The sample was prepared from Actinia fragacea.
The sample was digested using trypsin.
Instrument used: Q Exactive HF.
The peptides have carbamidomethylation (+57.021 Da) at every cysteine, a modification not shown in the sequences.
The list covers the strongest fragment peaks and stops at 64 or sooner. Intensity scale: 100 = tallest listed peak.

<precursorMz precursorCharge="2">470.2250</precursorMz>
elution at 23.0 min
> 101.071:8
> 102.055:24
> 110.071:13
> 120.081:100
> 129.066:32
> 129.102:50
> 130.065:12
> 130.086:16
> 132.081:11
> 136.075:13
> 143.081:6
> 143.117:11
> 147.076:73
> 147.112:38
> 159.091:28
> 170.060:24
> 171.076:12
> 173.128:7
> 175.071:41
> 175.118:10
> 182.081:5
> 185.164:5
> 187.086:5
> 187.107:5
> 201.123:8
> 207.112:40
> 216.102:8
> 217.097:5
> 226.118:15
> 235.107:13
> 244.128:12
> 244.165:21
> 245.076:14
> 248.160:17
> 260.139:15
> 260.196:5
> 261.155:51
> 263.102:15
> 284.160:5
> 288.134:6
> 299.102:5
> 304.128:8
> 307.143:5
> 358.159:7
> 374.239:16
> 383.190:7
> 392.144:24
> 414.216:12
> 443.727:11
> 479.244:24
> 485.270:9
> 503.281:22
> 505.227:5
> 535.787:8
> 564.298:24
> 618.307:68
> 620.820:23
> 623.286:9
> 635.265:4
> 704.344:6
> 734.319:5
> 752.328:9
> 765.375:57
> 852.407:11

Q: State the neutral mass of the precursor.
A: Evaluating 2 × (m/z − 1.00728) gives 938.435 Da.

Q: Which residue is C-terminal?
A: The residue is lysine (K).

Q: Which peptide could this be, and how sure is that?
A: {"SSFDEINK": "very high, 99%"}

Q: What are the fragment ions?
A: 102.055 is E immonium, 120.081 is F immonium, 129.102 is y1-H2O, 130.086 is y1-NH3, 147.076 is a2, 147.112 is y1, 175.071 is b2, 207.112 is internal-SF-CO, 217.097 is internal-SF-H2O, 235.107 is internal-SF, 244.128 is y2-NH3, 245.076 is internal-DE, 261.155 is y2, 263.102 is internal-FD, 304.128 is b3-H2O, 358.159 is internal-DEI, 374.239 is y3, 383.190 is y6++, 392.144 is internal-FDE, 485.270 is y4-H2O, 503.281 is y4, 505.227 is internal-FDEI, 618.307 is y5, 765.375 is y6, 852.407 is y7

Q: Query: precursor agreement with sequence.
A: Calculated m/z 470.2245 implies an error of +1.0 ppm.